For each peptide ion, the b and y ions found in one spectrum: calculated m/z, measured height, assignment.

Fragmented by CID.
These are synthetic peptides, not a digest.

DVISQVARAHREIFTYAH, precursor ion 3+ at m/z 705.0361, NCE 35
ion 215.103: 3 [b2] / ion 227.114: 10 [y2] / ion 246.116: 1 [y4(2+)] /
ion 328.187: 5 [b3] / ion 376.192: 1 [y6(2+)] / ion 390.177: 6 [y3] /
ion 415.219: 3 [b4] / ion 435.246: 2 [b8(2+)] / ion 491.225: 8 [y4] /
ion 518.764: 4 [y8(2+)] / ion 539.294: 5 [b10(2+)] / ion 543.277: 3 [b5] /
ion 587.294: 7 [y9(2+)] / ion 617.344: 19 [b11(2+)] / ion 622.812: 7 [y10(2+)] /
ion 638.293: 17 [y5] / ion 642.346: 13 [b6] / ion 681.865: 43 [b12(2+)] /
ion 713.383: 6 [b7] / ion 736.381: 9 [y12(2+)] / ion 738.408: 17 [b13(2+)] /
ion 751.377: 7 [y6] / ion 811.942: 34 [b14(2+)] / ion 849.945: 14 [y14(2+)] /
ion 862.466: 55 [b15(2+)] / ion 869.484: 8 [b8] / ion 880.420: 5 [y7] /
ion 893.461: 65 [y15(2+)] / ion 940.521: 8 [b9] / ion 943.997: 234 [b16(2+)] /
ion 950.003: 61 [y16(2+)] / ion 979.516: 1000 [b17(2+)] / ion 999.537: 2 [y17(2+)] /
ion 1036.521: 3 [y8] / ion 1077.580: 5 [b10] / ion 1173.580: 1 [y9] /
ion 1233.681: 1 [b11] / ion 1244.617: 2 [y10] / ion 1362.724: 1 [b12] /
ion 1400.718: 1 [y11] / ion 1475.808: 1 [b13] / ion 1898.998: 1 [y16]

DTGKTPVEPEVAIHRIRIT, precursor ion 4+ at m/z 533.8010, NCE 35
ion 195.129: 1 [y3(2+)] / ion 217.082: 41 [b2] / ion 220.150: 1 [y5(3+)] /
ion 233.150: 1 [y2] / ion 252.127: 1 [b5(2+)] / ion 265.836: 1 [y6(3+)] /
ion 274.103: 2 [b3] / ion 300.653: 14 [b6(2+)] / ion 303.531: 1 [y7(3+)] /
ion 327.210: 26 [y8(3+)] / ion 329.722: 1 [y5(2+)] / ion 350.187: 18 [b7(2+)] /
ion 360.233: 4 [y9(3+)] / ion 389.251: 2 [y3] / ion 398.251: 4 [y6(2+)] /
ion 402.198: 4 [b4] / ion 403.247: 2 [y10(3+)] / ion 414.709: 73 [b8(2+)] /
ion 435.598: 1000 [y11(3+)] / ion 454.793: 12 [y7(2+)] / ion 463.235: 5 [b9(2+)] /
ion 478.612: 14 [y12(3+)] / ion 490.312: 16 [y8(2+)] / ion 492.256: 3 [b14(3+)] /
ion 502.335: 3 [y4] / ion 503.246: 8 [b5] / ion 511.635: 3 [y13(3+)] /
ion 527.756: 1 [b10(2+)] / ion 539.846: 22 [y9(2+)] / ion 543.986: 7 [y14(3+)] /
ion 544.290: 7 [b15(3+)] / ion 577.290: 3 [b11(2+)] / ion 577.669: 17 [y15(3+)] /
ion 600.299: 12 [b6] / ion 604.367: 18 [y10(2+)] / ion 620.367: 13 [y16(3+)] /
ion 634.018: 80 [b17(3+)] / ion 652.893: 383 [y11(2+)] / ion 658.436: 1 [y5] /
ion 669.351: 4 [b13(2+)] / ion 671.713: 12 [b18(3+)] / ion 673.057: 8 [y18(3+)] /
ion 699.367: 57 [b7] / ion 717.415: 117 [y12(2+)] / ion 766.949: 4 [y13(2+)] /
ion 795.495: 1 [y6] / ion 815.475: 19 [y14(2+)] / ion 815.931: 19 [b15(2+)] /
ion 828.410: 135 [b8] / ion 865.999: 15 [y15(2+)] / ion 872.473: 1 [b16(2+)] /
ion 908.579: 1 [y7] / ion 925.463: 1 [b9] / ion 930.047: 1 [y16(2+)] /
ion 950.524: 1 [b17(2+)] / ion 979.616: 1 [y8] / ion 1054.505: 1 [b10]

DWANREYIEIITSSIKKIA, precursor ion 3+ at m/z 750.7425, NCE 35
ion 230.168: 13 [y4(2+)] / ion 302.114: 34 [b2] / ion 330.226: 67 [y6(2+)] /
ion 331.234: 73 [y3] / ion 373.151: 94 [b3] / ion 424.266: 103 [y8(2+)] /
ion 459.329: 107 [y4] / ion 468.204: 81 [b7(2+)] / ion 480.808: 152 [y9(2+)] /
ion 487.194: 50 [b4] / ion 524.746: 140 [b8(2+)] / ion 537.350: 116 [y10(2+)] /
ion 572.413: 131 [y5] / ion 589.267: 550 [b9(2+)] / ion 601.871: 140 [y11(2+)] /
ion 643.295: 254 [b5] / ion 645.809: 619 [b10(2+)] / ion 658.413: 198 [y12(2+)] /
ion 659.445: 306 [y6] / ion 702.351: 243 [b11(2+)] / ion 739.945: 71 [y13(2+)] /
ion 752.875: 25 [b12(2+)] / ion 772.337: 87 [b6] / ion 796.391: 43 [b13(2+)] /
ion 804.466: 110 [y14(2+)] / ion 839.907: 78 [b14(2+)] / ion 847.525: 446 [y8] /
ion 896.449: 148 [b15(2+)] / ion 935.401: 210 [b7] / ion 939.538: 149 [y16(2+)] /
ion 960.497: 342 [b16(2+)] / ion 960.609: 342 [y9] / ion 975.057: 114 [y17(2+)] /
ion 1024.544: 1000 [b17(2+)] / ion 1048.485: 172 [b8] / ion 1073.693: 72 [y10] /
ion 1177.527: 562 [b9] / ion 1202.735: 34 [y11] / ion 1290.611: 237 [b10] /
ion 1315.820: 32 [y12] / ion 1403.695: 40 [b11] / ion 1504.743: 18 [b12] /
ion 1591.775: 3 [b13] / ion 1791.891: 13 [b15]

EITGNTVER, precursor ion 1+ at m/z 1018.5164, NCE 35
ion 304.162: 10 [y2] / ion 344.182: 8 [b3] / ion 401.203: 3 [b4] /
ion 403.230: 57 [y3] / ion 504.278: 88 [y4] / ion 515.246: 28 [b5] /
ion 616.294: 34 [b6] / ion 618.321: 43 [y5] / ion 675.342: 114 [y6] /
ion 715.362: 39 [b7] / ion 776.390: 98 [y7] / ion 844.405: 21 [b8] /
ion 889.474: 1000 [y8]

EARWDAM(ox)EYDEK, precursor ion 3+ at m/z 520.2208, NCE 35
ion 147.113: 5 [y1] / ion 179.098: 4 [b3(2+)] / ion 196.095: 3 [y3(2+)] /
ion 201.087: 9 [b2] / ion 272.137: 12 [b4(2+)] / ion 276.155: 89 [y2] /
ion 277.626: 14 [y4(2+)] / ion 342.148: 42 [y5(2+)] / ion 357.188: 49 [b3] /
ion 365.169: 21 [b6(2+)] / ion 391.182: 85 [y3] / ion 415.665: 417 [y6(2+)] /
ion 438.687: 30 [b7(2+)] / ion 451.184: 163 [y7(2+)] / ion 503.208: 108 [b8(2+)] /
ion 508.698: 1000 [y8(2+)] / ion 543.267: 12 [b4] / ion 554.246: 155 [y4] /
ion 584.740: 28 [b9(2+)] / ion 601.737: 25 [y9(2+)] / ion 642.253: 107 [b10(2+)] /
ion 658.294: 21 [b5] / ion 679.788: 40 [y10(2+)] / ion 683.288: 358 [y5] /
ion 706.775: 30 [b11(2+)] / ion 715.306: 27 [y11(2+)] / ion 729.331: 48 [b6] /
ion 830.324: 130 [y6] / ion 876.367: 5 [b7] / ion 901.361: 20 [y7] /
ion 1005.409: 3 [b8]

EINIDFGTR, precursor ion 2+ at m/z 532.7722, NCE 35
ion 175.119: 14 [y1] / ion 240.632: 1 [y4(2+)] / ion 243.134: 54 [b2] /
ion 276.167: 31 [y2] / ion 298.145: 1 [y5(2+)] / ion 333.188: 260 [y3] /
ion 354.687: 1 [y6(2+)] / ion 357.177: 39 [b3] / ion 411.709: 104 [y7(2+)] /
ion 468.251: 8 [y8(2+)] / ion 470.261: 62 [b4] / ion 480.257: 225 [y4] /
ion 585.288: 25 [b5] / ion 595.283: 1000 [y5] / ion 708.367: 116 [y6] /
ion 732.356: 17 [b6] / ion 789.378: 8 [b7] / ion 822.410: 281 [y7] /
ion 890.425: 7 [b8] / ion 935.495: 2 [y8]

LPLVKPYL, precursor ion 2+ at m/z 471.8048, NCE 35
ion 132.102: 1 [y1] / ion 211.144: 367 [b2] / ion 260.660: 1 [y4(2+)] /
ion 295.165: 18 [y2] / ion 324.228: 117 [b3] / ion 324.726: 117 [b6(2+)] /
ion 415.263: 761 [y7(2+)] / ion 423.297: 103 [b4] / ion 520.313: 331 [y4] /
ion 551.392: 39 [b5] / ion 619.381: 653 [y5] / ion 648.444: 10 [b6] /
ion 732.465: 1000 [y6] / ion 811.508: 96 [b7] / ion 829.518: 272 [y7]

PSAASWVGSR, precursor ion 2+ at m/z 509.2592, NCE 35
ion 175.119: 38 [y1] / ion 185.092: 230 [b2] / ion 256.129: 299 [b3] /
ion 262.151: 64 [y2] / ion 319.172: 432 [y3] / ion 327.166: 369 [b4] /
ion 346.180: 6 [y6(2+)] / ion 414.198: 132 [b5] / ion 418.241: 428 [y4] /
ion 460.733: 21 [y9(2+)] / ion 600.278: 107 [b6] / ion 604.320: 471 [y5] /
ion 691.352: 1000 [y6] / ion 699.346: 137 [b7] / ion 756.367: 27 [b8] /
ion 762.389: 615 [y7] / ion 833.426: 859 [y8] / ion 843.400: 23 [b9] /
ion 920.458: 509 [y9]

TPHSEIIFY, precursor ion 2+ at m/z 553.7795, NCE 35
ion 182.081: 231 [y1] / ion 199.108: 16 [b2] / ion 212.103: 1 [b4(2+)] /
ion 329.150: 831 [y2] / ion 333.166: 2 [b6(2+)] / ion 336.167: 7 [b3] /
ion 389.708: 18 [b7(2+)] / ion 423.199: 7 [b4] / ion 442.234: 51 [y3] /
ion 463.243: 340 [b8(2+)] / ion 503.256: 3 [y8(2+)] / ion 665.325: 108 [b6] /
ion 684.360: 2 [y5] / ion 771.392: 3 [y6] / ion 778.409: 1000 [b7] /
ion 908.451: 13 [y7] / ion 925.478: 545 [b8]

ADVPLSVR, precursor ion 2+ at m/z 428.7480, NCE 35
ion 175.119: 14 [y1] / ion 187.071: 46 [b2] / ion 274.187: 20 [y2] /
ion 286.182: 902 [y5(2+)] / ion 335.716: 478 [y6(2+)] / ion 361.219: 65 [y3] /
ion 383.193: 21 [b4] / ion 393.229: 2 [y7(2+)] / ion 474.303: 123 [y4] /
ion 496.277: 29 [b5] / ion 571.356: 1000 [y5] / ion 583.309: 12 [b6] /
ion 670.425: 101 [y6] / ion 682.377: 10 [b7] / ion 785.452: 5 [y7]

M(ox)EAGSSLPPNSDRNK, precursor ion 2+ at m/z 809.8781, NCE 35
ion 261.156: 23 [y2] / ion 277.085: 25 [b2] / ion 348.122: 30 [b3] /
ion 405.144: 46 [b4] / ion 417.257: 109 [y3] / ion 492.176: 45 [b5] /
ion 520.778: 53 [y9(2+)] / ion 564.294: 25 [y10(2+)] / ion 579.208: 27 [b6] /
ion 607.810: 17 [y11(2+)] / ion 619.316: 27 [y5] / ion 636.321: 13 [y12(2+)] /
ion 692.292: 58 [b7] / ion 733.359: 42 [y6] / ion 736.360: 15 [y14(2+)] /
ion 736.825: 15 [b14(2+)] / ion 789.345: 29 [b8] / ion 830.411: 51 [y7] /
ion 886.398: 9 [b9] / ion 927.464: 1000 [y8] / ion 1000.440: 11 [b10] /
ion 1040.548: 63 [y9] / ion 1087.472: 29 [b11] / ion 1127.580: 17 [y10] /
ion 1202.499: 14 [b12] / ion 1214.612: 30 [y11] / ion 1271.634: 45 [y12] /
ion 1342.671: 38 [y13] / ion 1358.600: 11 [b13] / ion 1471.714: 189 [y14] /
ion 1472.643: 112 [b14]